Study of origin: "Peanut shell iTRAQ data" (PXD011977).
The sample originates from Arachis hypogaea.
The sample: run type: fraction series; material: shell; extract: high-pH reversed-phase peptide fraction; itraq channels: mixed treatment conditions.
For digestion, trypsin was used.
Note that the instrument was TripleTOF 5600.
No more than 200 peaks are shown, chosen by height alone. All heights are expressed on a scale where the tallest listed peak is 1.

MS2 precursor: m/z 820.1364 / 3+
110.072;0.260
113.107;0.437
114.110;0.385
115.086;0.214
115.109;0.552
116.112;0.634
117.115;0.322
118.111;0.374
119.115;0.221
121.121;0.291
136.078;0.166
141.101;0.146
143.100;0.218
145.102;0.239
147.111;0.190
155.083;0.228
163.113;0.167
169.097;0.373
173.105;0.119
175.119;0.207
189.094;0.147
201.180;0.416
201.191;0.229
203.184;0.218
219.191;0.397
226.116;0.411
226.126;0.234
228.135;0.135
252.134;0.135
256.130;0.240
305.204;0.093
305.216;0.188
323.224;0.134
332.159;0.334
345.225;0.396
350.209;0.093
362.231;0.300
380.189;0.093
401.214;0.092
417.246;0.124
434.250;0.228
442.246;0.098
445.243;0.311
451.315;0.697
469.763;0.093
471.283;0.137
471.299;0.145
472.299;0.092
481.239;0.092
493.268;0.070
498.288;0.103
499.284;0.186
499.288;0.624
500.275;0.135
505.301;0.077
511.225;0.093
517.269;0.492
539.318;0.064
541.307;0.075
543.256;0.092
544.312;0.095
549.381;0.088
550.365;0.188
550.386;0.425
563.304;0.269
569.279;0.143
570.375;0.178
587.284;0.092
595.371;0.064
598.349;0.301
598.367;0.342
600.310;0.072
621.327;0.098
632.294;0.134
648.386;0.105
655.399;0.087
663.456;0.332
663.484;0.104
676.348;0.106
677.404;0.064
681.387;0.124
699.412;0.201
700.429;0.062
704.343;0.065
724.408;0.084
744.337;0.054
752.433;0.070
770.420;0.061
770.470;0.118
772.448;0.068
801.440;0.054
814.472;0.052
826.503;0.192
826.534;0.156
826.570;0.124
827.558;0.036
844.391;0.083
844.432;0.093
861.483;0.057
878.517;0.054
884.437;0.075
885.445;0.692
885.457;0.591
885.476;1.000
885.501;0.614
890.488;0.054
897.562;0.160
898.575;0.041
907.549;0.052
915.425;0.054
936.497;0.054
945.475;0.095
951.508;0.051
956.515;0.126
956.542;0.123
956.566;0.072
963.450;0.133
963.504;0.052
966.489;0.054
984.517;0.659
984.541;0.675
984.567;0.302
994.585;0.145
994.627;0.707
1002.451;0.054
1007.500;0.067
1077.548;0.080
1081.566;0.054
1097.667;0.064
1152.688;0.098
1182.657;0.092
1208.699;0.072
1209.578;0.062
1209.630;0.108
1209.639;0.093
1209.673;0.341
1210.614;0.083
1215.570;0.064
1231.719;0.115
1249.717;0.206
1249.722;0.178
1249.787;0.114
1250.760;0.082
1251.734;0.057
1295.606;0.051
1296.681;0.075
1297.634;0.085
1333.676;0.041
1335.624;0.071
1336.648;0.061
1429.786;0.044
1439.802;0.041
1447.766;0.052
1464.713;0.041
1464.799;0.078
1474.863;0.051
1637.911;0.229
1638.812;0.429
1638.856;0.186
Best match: [+304.2054]-GHVTADVPQPGTPAYIVK[+304.2054]
Confidence in the match: 99%
Not ruled out: nothing close
PTMs: an iTRAQ 8-plex tag on the N-terminus and an iTRAQ 8-plex tag on K18
Theoretical neutral mass: 2457.3841 Da
Error: +1.3 ppm
Share of listed intensity explained: 40%
Backbone bonds with an ion: 15 of 17
Order taken from the database: A5-D6, G11-T12
Fragment ions: 451.315 -> y1 | 550.386 -> y2 | 663.484 -> y3 | 826.534 -> y4 | 897.562 -> y5 | 994.627 -> y6 | 1152.688 -> y8 | 1249.722 -> y9 | 1474.863 -> y11 | 362.231 -> b1 | 499.288 -> b2 | 598.367 -> b3 | 699.412 -> b4 | 350.209 -> b4(2+) | 885.476 -> b6 | 984.541 -> b7 | 541.307 -> b8(2+) | 1209.639 -> b9 | 1464.799 -> b12 | 1231.719 -> y9-H2O | 681.387 -> b4-H2O | 752.433 -> b5-H2O | 1447.766 -> b12-NH3 | 471.299 -> a2 | 570.375 -> a3 | 956.542 -> a7 | 814.472 -> precursor-NH3(3+) | 256.130 -> int. PGT | 332.159 -> int. PAY | 445.243 -> int. PAYI | 481.239 -> int. PQPGT | 544.312 -> int. PAYIV | 587.284 -> int. PGTPAY | 110.072 -> H immonium | 136.078 -> Y immonium | 113.107 -> tag reporter | 114.110 -> tag reporter | 115.109 -> tag reporter | 116.112 -> tag reporter | 117.115 -> tag reporter | 118.111 -> tag reporter | 119.115 -> tag reporter | 121.121 -> tag reporter | 472.299 -> a2 M+1